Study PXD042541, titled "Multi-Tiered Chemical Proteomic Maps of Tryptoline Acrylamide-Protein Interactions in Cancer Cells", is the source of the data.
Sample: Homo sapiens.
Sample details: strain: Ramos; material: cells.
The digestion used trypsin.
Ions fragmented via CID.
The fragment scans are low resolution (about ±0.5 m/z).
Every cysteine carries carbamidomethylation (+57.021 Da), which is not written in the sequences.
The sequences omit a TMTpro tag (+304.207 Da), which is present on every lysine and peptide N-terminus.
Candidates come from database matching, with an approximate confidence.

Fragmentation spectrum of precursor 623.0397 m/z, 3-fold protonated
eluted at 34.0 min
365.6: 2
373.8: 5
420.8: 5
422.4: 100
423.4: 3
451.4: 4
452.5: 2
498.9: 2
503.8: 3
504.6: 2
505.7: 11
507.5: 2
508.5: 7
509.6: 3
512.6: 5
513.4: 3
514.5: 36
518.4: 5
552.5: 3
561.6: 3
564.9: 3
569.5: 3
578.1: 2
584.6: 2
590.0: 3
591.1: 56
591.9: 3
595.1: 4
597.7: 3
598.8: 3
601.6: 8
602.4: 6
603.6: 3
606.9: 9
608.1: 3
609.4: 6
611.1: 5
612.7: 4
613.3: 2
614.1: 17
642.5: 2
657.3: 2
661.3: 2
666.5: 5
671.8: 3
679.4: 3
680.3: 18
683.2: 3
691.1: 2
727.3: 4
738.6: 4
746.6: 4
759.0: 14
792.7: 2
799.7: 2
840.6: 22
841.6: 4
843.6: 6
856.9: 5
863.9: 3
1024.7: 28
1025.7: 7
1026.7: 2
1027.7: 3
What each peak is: y5++ 422.4, y7++ 514.5, b8 1024.7, b6 840.6, y7-H2O++ 505.7, b8 13C 1025.7, y5 843.6, b3 518.4, b6 13C 841.6, y1 451.4, y7 1027.7
Best candidate: AAAPPQPSPPPTK [firm]
Formula: C73[13C]14H141N17[15N]4O23; Calculated monoisotopic mass: 1866.0860 Da; Error: +6.0 ppm; Backbone bonds with an ion: 4 of 12; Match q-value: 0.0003; Measured neutral mass: 1866.097 Da; Order not fixed by the main ion series: A1-A3, P4-Q6, P7-S8, P9-T12